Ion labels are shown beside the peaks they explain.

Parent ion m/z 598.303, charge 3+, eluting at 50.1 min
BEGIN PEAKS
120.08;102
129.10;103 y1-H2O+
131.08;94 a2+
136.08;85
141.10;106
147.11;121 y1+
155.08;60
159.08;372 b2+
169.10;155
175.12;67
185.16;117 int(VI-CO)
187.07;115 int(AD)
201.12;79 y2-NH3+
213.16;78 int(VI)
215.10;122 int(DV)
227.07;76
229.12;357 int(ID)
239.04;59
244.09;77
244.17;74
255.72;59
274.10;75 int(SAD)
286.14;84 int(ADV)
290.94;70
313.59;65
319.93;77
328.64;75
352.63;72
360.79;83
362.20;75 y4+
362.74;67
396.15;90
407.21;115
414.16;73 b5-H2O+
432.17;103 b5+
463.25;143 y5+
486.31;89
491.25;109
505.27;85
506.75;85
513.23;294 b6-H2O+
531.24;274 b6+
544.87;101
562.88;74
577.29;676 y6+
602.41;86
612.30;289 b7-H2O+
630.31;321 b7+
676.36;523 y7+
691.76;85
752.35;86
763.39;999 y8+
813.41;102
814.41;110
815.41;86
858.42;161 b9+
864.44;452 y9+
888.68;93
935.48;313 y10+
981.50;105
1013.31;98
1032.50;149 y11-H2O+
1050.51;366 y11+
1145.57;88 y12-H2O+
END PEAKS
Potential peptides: {"TGSADVVIDATSVNTGSAK": "confident, 99%"}
Mods: none
Calculated monoisotopic mass: 1791.8850 Da
Cleavages seen: 13 of 18
Measured neutral mass: 1791.887 Da
Order taken from the database: T1-G2, S3-D5, G16-A18

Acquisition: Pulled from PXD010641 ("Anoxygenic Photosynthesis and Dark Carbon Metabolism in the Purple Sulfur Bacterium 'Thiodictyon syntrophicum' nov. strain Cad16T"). The biological source of the sample is Candidatus Thiodictyon syntrophicum str. Cad16. Conditions of this sample: strain: Cad16T; genome: GCA_002813775.1; material: cells from in situ dialysis bag culture; medium: autotrophic Pfennig's medium II; setting: Lake Cadagno chemocline, in situ. Protein digestion was performed with trypsin. Spectra from Q Exactive, fragmentation method HCD.